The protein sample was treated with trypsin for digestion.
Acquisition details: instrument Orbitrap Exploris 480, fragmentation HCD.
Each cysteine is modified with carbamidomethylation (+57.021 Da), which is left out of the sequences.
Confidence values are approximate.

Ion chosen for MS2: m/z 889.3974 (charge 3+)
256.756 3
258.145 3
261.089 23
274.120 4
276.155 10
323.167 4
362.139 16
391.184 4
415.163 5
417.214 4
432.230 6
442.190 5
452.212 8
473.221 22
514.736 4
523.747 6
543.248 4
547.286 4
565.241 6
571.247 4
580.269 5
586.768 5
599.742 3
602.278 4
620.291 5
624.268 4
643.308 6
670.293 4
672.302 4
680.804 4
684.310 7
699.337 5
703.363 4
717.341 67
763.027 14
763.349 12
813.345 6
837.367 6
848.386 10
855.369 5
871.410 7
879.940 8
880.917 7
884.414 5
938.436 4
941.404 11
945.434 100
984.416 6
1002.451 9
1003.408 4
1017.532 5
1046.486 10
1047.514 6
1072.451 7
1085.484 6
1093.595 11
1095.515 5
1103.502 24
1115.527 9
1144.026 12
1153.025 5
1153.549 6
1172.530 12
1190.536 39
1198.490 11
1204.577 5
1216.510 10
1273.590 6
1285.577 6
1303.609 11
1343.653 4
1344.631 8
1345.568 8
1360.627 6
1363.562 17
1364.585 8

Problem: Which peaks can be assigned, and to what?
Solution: y2 +EK at 276.155 | y3 +D at 391.184 | y5 +TQ at 620.291 | y6 +P at 717.341 | y7 +M at 848.386 | y8 +P at 945.434 | y8++ at 473.221 | y9 +T at 1046.486 | y9++ at 523.747 | y10 +G at 1103.502 | y11 +S at 1190.536 | y12 +I at 1303.609 | y21++ at 1153.025 | b2 +ME at 261.089 | b3 +T at 362.139 | b6 +PPQ at 684.310 | b7 +E at 813.345 | b8 +Q at 941.404 | b9 +M at 1072.451 | b11 +GS at 1216.510 | b12 +F at 1363.562 | y2-H2O at 258.145 | y5-H2O at 602.278 | y6-H2O at 699.337 | y9-H2O++ at 514.736 | y10-H2O at 1085.484 | y10-H2O++ at 543.248 | y11-H2O at 1172.530 | y11-H2O++ at 586.768 | y12-H2O++ at 643.308 | y20-H2O++ at 1095.515 | y21-H2O++ at 1144.026 | b11-H2O at 1198.490 | b12-H2O at 1345.568 | internal PTQD at 442.190 | internal PPQE at 452.212 | internal PPQEQ at 580.269

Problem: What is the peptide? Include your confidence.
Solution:
#1 METPPQEQMGSFISGTPMPTQDEK - 99%

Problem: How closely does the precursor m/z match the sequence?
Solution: Calculated m/z: 889.3976; error: -0.2 ppm.

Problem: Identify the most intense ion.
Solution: At m/z 945.434 the ion is y8, which denotes the last 8 residues (PMPTQDEK), charge 1+.

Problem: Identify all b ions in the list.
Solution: b2, b3, b6, b7, b8, b9, b11 and b12.

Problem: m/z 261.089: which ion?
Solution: The signal at m/z 261.089 is annotated b2: the first 2 residues (ME), charge 1+.